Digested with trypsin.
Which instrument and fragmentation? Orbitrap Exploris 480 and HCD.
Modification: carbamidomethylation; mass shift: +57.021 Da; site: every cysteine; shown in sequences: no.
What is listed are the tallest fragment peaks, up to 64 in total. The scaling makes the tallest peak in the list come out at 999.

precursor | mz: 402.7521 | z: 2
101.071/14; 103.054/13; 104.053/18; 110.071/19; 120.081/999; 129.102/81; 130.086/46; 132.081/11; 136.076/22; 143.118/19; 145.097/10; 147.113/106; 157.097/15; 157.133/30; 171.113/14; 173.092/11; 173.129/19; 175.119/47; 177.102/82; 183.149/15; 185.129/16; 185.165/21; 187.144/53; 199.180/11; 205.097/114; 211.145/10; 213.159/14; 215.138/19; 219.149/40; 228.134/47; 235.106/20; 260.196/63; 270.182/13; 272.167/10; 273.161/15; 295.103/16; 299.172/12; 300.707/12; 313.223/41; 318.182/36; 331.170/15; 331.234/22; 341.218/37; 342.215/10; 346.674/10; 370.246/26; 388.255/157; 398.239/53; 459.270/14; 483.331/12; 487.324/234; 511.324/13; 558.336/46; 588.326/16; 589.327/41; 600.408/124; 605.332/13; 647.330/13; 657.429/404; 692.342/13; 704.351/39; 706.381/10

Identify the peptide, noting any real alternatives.
FGIVGAIK
Estimated confidence: almost certain, 99%

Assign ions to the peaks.
120.08 (imm. F), 129.10 (y1-H2O), 130.09 (y1-NH3), 143.12 (int. GI-CO), 147.11 (y1), 157.10 (int. VG), 157.13 (int. AI-CO), 171.11 (int. GI), 177.10 (a2), 185.13 (int. AI), 185.17 (int. IV-CO), 205.10 (b2), 213.16 (int. IV), 228.13 (int. VGA), 260.20 (y2), 270.18 (int. GIV), 300.71 (y6^2), 313.22 (y3-H2O), 318.18 (b3), 331.23 (y3), 341.22 (int. IVGA), 370.25 (y4-H2O), 388.26 (y4), 487.32 (y5), 600.41 (y6), 657.43 (y7)